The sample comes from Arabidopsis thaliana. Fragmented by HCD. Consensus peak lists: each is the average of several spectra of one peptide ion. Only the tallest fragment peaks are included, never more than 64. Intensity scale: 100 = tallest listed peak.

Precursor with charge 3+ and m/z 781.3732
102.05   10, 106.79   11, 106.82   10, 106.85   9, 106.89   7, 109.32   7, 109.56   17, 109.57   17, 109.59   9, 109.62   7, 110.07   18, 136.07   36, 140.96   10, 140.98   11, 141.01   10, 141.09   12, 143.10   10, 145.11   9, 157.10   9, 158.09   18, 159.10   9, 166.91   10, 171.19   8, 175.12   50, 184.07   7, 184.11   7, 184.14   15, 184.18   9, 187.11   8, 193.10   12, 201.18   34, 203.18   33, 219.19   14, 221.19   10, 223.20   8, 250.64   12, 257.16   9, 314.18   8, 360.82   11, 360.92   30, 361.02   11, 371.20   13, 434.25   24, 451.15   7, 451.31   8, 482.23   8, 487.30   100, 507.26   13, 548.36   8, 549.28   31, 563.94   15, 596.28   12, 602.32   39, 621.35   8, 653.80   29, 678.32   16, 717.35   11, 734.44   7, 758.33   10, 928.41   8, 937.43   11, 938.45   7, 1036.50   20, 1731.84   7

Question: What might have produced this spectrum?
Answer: (itraq8)-EDEERLDDVGYDDVGGVR - 0.99

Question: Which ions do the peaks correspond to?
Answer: 102.05 [immonium E] | 136.07 [immonium Y] | 157.10 [internal VG] | 158.09 [y1-NH3+] | 175.12 [y1+] | 257.16 [y2-NH3+] | 314.18 [y3-NH3+] | 371.20 [y4-NH3+] | 434.25 [b1+] | 451.15 [internal GYDD] | 482.23 [b5++] | 487.30 [y5+] | 549.28 [b2+] | 596.28 [b7++] | 602.32 [y6+] | 653.80 [b8++] | 678.32 [b3+] | 717.35 [y7+] | 928.41 [b13++] | 937.43 [y9+] | 938.45 [y9+ isotope] | 1036.50 [y10+]